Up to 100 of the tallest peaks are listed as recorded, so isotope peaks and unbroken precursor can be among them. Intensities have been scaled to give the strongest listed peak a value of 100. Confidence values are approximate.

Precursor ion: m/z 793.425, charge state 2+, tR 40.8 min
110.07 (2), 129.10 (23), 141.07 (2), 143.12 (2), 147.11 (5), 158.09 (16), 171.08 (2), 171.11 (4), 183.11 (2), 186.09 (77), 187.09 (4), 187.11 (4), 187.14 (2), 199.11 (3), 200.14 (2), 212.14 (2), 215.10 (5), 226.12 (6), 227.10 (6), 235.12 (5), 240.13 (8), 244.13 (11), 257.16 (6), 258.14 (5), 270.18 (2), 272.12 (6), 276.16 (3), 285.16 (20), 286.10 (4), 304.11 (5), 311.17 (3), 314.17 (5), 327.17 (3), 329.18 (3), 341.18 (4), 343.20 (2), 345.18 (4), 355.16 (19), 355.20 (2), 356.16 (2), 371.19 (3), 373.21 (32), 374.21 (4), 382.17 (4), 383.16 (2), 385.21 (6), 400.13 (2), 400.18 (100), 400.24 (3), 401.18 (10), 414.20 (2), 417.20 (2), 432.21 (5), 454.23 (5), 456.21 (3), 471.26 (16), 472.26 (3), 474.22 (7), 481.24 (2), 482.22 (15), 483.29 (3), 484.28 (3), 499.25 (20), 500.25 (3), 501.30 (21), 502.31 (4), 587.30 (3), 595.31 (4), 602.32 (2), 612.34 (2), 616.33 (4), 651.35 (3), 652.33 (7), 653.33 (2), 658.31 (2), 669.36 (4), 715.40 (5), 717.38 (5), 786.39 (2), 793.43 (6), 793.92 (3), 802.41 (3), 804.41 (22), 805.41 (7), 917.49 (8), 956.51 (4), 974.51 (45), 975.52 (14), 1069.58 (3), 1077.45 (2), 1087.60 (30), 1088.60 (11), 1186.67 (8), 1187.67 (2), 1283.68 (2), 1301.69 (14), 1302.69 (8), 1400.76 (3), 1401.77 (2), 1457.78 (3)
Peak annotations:
mz,ion
147.11,y1
276.16,y2
373.21,y3
501.30,y4
616.33,y5
717.38,y6
804.41,y7
917.49,y8
974.51,y9
1087.60,y10
1186.67,y11
1301.69,y12
651.35,y12²⁺
1400.76,y13
1457.78,y14
186.09,b2
285.16,b3
400.18,b4
499.25,b5
612.34,b6
669.36,b7
129.10,y1-H2O
258.14,y2-H2O
355.20,y3-H2O
483.29,y4-H2O
484.28,y4-NH3
786.39,y7-H2O
956.51,y9-H2O
1069.58,y10-H2O
1283.68,y12-H2O
382.17,b4-H2O
481.24,b5-H2O
158.09,a2
257.16,a3
471.26,a5
793.43,p²⁺
143.12,LG-CO internal
171.11,LG internal
187.11,VD-CO internal
199.11,PE-CO internal
215.10,VD internal
227.10,PE internal
244.13,DK internal
270.18,VLG internal
272.12,GVD internal
286.10,STD-H2O internal
304.11,STD internal
314.17,VDV internal
327.17,TDK-H2O internal
341.18,DKP internal
345.18,TDK internal
371.19,GVDV internal
385.21,DVLG internal
417.20,ISTD internal
432.21,STDK internal
187.09,b2 isotope
374.21,y3 isotope
401.18,b4 isotope
472.26,a5 isotope
500.25,b5 isotope
502.31,y4 isotope
793.92,p²⁺ isotope
805.41,y7 isotope
975.52,y9 isotope
1088.60,y10 isotope
1187.67,y11 isotope
1302.69,y12 isotope
1401.77,y13 isotope
Proposed sequence: [+57.0215]-AGVDVLGISTDKPEK (75%)

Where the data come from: The sample was prepared from Escherichia coli. enzyme=trypsin. MS2 spectra: HCD, acquired on Q Exactive.